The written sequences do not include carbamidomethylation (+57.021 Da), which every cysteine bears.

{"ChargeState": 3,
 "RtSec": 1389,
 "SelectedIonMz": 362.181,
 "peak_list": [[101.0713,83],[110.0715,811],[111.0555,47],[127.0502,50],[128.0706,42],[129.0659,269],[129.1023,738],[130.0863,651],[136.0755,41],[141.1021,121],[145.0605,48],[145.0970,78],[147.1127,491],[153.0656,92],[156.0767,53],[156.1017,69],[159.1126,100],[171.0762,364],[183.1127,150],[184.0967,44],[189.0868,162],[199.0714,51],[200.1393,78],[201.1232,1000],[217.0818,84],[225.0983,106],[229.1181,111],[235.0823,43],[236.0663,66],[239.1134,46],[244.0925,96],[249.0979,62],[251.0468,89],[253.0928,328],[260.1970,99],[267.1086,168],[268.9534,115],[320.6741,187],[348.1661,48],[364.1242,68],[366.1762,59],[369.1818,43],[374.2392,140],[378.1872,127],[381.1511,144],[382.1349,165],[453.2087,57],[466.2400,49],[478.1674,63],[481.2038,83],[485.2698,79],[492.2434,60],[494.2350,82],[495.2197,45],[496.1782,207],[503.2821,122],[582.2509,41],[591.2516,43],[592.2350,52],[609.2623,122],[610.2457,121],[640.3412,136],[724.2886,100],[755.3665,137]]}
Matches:
  TDLN(deam)HENLK	0.99
Modified residues: deamidation on N4
Elemental formula: C45H73N13O18
Theoretical neutral mass: 1083.5197 Da
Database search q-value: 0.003
Protein's organism: Mus musculus
Precursor neutral mass: 1083.521 Da
Residues whose order the peaks leave open: none
Assigned peaks:
- imm H, 110.0715
- y1-H2O, 129.1023
- y1-NH3, 130.0863
- y1, 147.1127
- a2, 189.0868
- b2-H2O, 199.0714
- b2, 217.0818
- y2, 260.1970
- y5²⁺, 320.6741
- internal N(deam)HE-H2O, 364.1242
- internal LN(deam)H, 366.1762
- y6-H2O²⁺, 369.1818
- y3, 374.2392
- y6²⁺, 378.1872
- internal HEN, 381.1511
- internal N(deam)HE, 382.1349
- internal DLN(deam)H, 481.2038
- y4-H2O, 485.2698
- y8²⁺, 492.2434
- internal HENL, 494.2350
- internal LN(deam)HE, 495.2197
- internal N(deam)HEN, 496.1782
- y4, 503.2821
- b5, 582.2509
- y5, 640.3412
- y6, 755.3665

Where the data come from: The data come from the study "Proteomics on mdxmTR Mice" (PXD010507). In terms of species, the sample is from Mus musculus. Muscle homogenised in ammonium bicarbonate, desalted, RapiGest denaturation, TCEP reduction, iodoacetamide alkylation, overnight trypsin digestion; nano-LC (Ultimate 3000, 120 min) on Q Exactive, DDA top-10, HCD NCE 30. Recorded for this sample: strain: mdxmTR; material: skeletal muscle. The peptides result from digestion with trypsin. Which instrument? Q Exactive.